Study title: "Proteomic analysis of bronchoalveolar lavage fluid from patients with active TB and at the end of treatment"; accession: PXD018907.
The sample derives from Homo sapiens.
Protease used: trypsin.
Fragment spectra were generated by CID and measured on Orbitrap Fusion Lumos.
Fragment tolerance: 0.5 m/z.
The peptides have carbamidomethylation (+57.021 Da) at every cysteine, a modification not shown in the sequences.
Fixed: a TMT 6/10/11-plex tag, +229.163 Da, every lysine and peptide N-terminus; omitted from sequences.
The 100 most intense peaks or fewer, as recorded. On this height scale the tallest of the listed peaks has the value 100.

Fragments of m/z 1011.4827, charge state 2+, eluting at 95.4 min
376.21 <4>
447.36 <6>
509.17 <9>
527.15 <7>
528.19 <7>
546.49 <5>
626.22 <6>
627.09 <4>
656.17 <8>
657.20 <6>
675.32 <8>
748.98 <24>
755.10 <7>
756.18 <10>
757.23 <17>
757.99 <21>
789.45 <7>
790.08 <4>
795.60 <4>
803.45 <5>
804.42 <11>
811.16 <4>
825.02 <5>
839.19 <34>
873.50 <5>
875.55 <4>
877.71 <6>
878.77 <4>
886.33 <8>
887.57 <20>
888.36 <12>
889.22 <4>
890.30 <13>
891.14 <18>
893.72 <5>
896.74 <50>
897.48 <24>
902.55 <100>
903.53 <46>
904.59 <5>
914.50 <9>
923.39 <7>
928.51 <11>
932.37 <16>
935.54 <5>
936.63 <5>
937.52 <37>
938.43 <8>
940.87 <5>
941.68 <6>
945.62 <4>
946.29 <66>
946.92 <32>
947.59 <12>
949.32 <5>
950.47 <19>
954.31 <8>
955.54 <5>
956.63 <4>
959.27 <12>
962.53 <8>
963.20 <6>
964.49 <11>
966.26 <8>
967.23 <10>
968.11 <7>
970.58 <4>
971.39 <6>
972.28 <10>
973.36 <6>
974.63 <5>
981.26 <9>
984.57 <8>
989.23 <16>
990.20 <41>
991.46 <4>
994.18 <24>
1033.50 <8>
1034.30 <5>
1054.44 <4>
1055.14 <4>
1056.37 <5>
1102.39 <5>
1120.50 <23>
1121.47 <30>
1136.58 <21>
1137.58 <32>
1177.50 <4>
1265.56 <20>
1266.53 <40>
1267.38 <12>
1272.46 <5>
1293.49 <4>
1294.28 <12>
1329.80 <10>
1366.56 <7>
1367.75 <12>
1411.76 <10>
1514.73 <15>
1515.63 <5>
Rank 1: TSQENISFETM(+15.99)YDVL, near certain
Intensity explained: 22%
Backbone bonds with an ion: 8 of 14
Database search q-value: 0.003
From protein: Acid ceramidase (ASAH1, Q13510)
Cleavage: one end was not made by the enzyme
Residues the ladder does not order: T1-E4, Y12-L15
Fragment matches:
509.17: y4
656.17: y5
675.32: b4
757.23: y6
789.45: b5
886.33: y7
902.55: b6
903.53: b6 iso1
971.39: b7-18
1033.50: y8
1102.39: y9-18
1120.50: y9
1136.58: b8
1265.56: b9
1366.56: b10